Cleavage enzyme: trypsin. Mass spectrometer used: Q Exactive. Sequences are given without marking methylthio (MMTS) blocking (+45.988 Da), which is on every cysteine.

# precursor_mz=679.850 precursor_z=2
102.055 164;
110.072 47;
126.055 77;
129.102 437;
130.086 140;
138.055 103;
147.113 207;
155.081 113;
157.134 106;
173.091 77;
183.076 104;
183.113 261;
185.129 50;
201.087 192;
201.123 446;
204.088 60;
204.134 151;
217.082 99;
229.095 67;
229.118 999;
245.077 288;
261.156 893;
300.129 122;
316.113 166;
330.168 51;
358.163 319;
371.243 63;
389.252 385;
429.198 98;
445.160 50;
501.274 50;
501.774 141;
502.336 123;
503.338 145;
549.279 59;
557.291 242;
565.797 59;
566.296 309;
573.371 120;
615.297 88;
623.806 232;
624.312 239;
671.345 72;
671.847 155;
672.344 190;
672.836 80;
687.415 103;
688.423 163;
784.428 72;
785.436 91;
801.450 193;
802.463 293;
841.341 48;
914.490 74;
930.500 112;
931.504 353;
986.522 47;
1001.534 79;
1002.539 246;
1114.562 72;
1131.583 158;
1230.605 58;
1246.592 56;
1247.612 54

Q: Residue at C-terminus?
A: Lysine, i.e. K.

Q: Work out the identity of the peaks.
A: y1 +K at 147.113, y2 +G at 204.134, y3 +G at 261.156, y4 +K at 389.252, y5 +L at 502.336, y6 +A at 573.371, y7 +N at 687.415, y8 +N at 801.450, y9 +E at 930.500, y10 +A at 1001.534, y10++ at 501.274, y11++ +E at 565.797, b2 +LD at 229.118, b3 +E at 358.163, b4 +A at 429.198, y1-H2O at 129.102, y1-NH3 at 130.086, y4-H2O at 371.243, y8-NH3 at 784.428, a2 at 201.123, a3 at 330.168, internal AL-CO at 157.134, internal EA-CO at 173.091, internal EA-H2O at 183.076, internal AL at 185.129, internal EA at 201.087, internal DE-CO at 217.082, internal NN at 229.095, internal DE at 245.077, internal NNA at 300.129, internal DEA at 316.113, internal DEAE at 445.160, imm E at 102.055

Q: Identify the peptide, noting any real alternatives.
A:
1. LDEAENNALKGGK | secure

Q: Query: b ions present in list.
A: b2, b3 and b4.